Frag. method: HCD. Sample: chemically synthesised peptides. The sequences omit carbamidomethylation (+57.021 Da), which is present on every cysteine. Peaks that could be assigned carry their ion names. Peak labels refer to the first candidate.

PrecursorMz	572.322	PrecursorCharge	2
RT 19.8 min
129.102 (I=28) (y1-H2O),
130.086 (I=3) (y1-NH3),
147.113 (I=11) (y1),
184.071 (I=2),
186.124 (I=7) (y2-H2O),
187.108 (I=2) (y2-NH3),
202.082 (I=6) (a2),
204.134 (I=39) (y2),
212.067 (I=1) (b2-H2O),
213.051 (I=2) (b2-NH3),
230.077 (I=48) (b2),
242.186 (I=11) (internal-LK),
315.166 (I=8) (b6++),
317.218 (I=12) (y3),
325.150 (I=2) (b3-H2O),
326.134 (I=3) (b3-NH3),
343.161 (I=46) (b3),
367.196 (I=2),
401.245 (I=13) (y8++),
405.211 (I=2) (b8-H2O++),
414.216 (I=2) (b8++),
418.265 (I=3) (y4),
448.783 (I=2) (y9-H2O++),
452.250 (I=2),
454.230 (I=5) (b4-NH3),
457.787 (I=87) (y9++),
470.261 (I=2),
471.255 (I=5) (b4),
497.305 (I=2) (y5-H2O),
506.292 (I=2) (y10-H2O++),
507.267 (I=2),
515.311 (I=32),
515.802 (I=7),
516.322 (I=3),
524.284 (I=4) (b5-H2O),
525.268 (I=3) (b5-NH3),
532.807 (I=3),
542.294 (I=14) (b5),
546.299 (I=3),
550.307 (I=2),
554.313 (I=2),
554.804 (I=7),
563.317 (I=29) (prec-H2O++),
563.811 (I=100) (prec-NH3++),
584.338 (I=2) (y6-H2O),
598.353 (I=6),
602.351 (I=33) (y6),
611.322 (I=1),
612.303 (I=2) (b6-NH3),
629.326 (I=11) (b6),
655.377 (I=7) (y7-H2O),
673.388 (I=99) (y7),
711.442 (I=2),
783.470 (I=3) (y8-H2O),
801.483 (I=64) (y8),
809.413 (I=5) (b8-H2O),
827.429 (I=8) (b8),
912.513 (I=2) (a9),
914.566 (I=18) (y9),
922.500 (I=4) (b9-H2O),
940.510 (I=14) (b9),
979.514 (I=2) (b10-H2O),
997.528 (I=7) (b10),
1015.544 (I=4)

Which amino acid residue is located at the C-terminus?
Lysine, symbol K.

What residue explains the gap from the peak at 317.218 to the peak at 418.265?
The two peaks differ by 101.047; this matches threonine (T), residue mass 101.048.

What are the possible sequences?
NDLKASPTLGK (99%)

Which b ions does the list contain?
b2, b3, b4, b5, b6, b8, b9 and b10.

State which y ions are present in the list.
y1, y2, y3, y4, y6, y7, y8 and y9.

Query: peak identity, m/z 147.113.
At m/z 147.113 the ion is y1, which denotes the last residue (K), charge 1+.

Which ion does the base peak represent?
m/z 563.811 is prec-NH3++: the whole peptide after loss of ammonia.